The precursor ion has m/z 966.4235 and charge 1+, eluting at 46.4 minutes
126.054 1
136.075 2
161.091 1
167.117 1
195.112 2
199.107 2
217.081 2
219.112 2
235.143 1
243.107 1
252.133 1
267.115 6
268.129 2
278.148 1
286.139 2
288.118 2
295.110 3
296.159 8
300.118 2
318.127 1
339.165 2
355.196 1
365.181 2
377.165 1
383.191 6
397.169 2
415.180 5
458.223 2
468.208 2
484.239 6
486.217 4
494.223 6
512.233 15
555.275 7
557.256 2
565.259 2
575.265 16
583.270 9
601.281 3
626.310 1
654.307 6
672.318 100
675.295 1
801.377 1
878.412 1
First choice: YMPPTSEAA
Probability: 0.99
Other contenders: none
Theoretical neutral mass: 965.4164 Da
Precursor mass error: -0.2 ppm
Matched intensity: 81%
Backbone bonds with an ion: 4 of 8
Order taken from the database: Y1-M2, P4-T5, S6-E7
Annotated peaks:
immonium Y	136.075
y2	161.091
int PP-CO	167.117
int PP	195.112
int PT	199.107
int SE	217.081
a2	267.115
int PTS-H2O	268.129
int PPT-H2O	278.148
int PTS	286.139
int SEA	288.118
b2	295.110
int PPT	296.159
int TSE-H2O	300.118
int TSE	318.127
y4	377.165
int PPTS	383.191
int PTSE	415.180
int PTSEA	486.217
int PPTSE	512.233
y6-H2O	557.256
y6	575.265
int PPTSEA	583.270
y7-H2O	654.307
y7	672.318

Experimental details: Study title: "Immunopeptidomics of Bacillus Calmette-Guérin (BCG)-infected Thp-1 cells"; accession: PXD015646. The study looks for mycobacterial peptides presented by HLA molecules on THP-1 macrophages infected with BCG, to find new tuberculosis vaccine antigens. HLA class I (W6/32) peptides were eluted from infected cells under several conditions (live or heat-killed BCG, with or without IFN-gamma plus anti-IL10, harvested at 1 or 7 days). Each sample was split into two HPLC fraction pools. The samples were not digested with a protease. MS/MS acquired on Orbitrap Fusion Lumos.